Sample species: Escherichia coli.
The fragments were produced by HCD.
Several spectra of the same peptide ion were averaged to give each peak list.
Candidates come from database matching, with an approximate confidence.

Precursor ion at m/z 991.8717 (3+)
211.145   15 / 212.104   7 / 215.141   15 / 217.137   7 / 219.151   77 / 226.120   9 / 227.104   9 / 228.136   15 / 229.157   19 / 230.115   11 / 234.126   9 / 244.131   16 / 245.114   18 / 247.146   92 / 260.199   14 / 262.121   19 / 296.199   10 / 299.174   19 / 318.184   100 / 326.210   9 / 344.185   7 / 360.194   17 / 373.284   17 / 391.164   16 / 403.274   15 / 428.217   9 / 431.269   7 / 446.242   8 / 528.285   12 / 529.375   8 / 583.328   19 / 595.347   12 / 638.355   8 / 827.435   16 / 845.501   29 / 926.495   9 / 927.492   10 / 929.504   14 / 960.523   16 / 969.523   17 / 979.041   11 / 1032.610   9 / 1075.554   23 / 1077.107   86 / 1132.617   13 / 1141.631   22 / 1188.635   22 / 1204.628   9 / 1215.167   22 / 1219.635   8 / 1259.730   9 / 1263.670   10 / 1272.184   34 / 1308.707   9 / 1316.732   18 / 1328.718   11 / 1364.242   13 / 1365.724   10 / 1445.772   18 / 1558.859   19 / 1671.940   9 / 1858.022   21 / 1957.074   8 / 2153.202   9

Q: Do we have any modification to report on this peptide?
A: Negative.

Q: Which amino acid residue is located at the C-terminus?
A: K (lysine).

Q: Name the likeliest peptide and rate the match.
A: FVAINFEPVVGEILEKIDDGQMGVILK
P(correct): 0.99

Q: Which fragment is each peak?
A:
219.151: a2
227.104: internal-EP
228.136: internal-IN
234.126: internal-NF-CO
247.146: b2
260.199: y2
262.121: internal-NF
296.199: internal-PVV
299.174: internal-AIN
318.184: b3
373.284: y3
391.164: internal-NFE
403.274: a4
431.269: b4
446.242: internal-AINF
528.285: b5-NH3
529.375: y5
595.347: internal-PVVGEI
845.501: y8
929.504: y17^2+
960.523: y9
979.041: y18^2+
1075.554: y10
1077.107: y20^2+
1132.617: y21-H2O^2+
1141.631: y21^2+
1188.635: y11
1215.167: y22^2+
1263.670: y23-NH3^2+
1272.184: y23^2+
1316.732: y12
1328.718: y24^2+
1364.242: y25^2+
1445.772: y13
1558.859: y14
1671.940: y15
1858.022: y17
1957.074: y18
2153.202: y20

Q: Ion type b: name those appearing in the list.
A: b2, b3 and b4.

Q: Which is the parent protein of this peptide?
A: tRNA sulfurtransferase (thiI, P77718), residues 239 to 265.